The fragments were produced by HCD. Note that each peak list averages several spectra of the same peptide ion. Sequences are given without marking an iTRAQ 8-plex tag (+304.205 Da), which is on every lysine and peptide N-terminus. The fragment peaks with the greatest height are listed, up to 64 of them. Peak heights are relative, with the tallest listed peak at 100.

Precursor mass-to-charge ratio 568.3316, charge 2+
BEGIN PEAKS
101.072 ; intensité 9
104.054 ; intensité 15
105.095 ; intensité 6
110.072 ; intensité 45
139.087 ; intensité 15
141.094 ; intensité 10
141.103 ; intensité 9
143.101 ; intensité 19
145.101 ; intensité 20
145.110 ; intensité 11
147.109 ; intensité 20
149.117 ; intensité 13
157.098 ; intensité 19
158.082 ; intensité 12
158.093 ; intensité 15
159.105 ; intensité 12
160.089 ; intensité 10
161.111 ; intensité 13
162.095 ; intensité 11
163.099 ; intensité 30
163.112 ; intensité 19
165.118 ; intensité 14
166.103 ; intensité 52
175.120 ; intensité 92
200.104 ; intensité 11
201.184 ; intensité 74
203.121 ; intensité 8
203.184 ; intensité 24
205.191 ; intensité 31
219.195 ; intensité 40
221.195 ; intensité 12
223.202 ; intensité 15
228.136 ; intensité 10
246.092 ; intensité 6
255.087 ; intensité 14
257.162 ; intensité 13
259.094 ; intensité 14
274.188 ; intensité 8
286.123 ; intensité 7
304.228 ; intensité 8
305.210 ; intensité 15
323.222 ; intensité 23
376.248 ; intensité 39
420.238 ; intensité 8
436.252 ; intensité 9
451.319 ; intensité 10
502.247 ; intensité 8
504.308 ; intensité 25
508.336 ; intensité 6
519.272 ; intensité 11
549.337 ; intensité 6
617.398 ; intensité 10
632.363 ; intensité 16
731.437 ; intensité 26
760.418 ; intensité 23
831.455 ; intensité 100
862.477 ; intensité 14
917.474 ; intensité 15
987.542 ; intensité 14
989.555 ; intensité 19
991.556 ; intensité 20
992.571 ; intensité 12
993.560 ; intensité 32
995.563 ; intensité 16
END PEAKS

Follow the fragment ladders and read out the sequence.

The precursor at m/z 568.3316, charge 2+, has a neutral mass of 1134.649 Da.

y series, read from the C-terminus, starting from water plus a proton (19.018):
y1 175.120: +156.102 = R
y2 274.188: +99.068 = V
y4 519.272: +245.084 = a mass that would fit M + N
y5 632.363: +113.091 = L/I
y6 760.418: +128.055 = Q
MH+ minus the last y ion: 375.24 = A with the terminal +304.21

b ladder, starting at 1.007 for a proton, read from the N-terminus:
b1 376.248: +375.241 = A with the terminal +304.21
b2 504.308: +128.060 = Q
b3 617.398: +113.090 = L/I
b4 731.437: +114.039 = N
b5 862.477: +131.040 = M
Remaining mass between the last b ion and MH+ - H2O: 255.17 = a mass that would fit R + V

The spectrum matches AQLNMVR, whose calculated mass is 1134.649 Da. The steps do not tell L from I, so the letters chosen there are not shown by the ladders.

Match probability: 99%
Annotated peaks: y1 175.120; y2 274.188; y4 519.272; y5 632.363; y6 760.418; b1 376.248; b2 504.308; b3 617.398; b4 731.437; b5 862.477; y1-NH3 158.093; y2-NH3 257.162; y4-NH3 502.247; immonium Q 101.072; immonium M 104.054; tag ion 305.210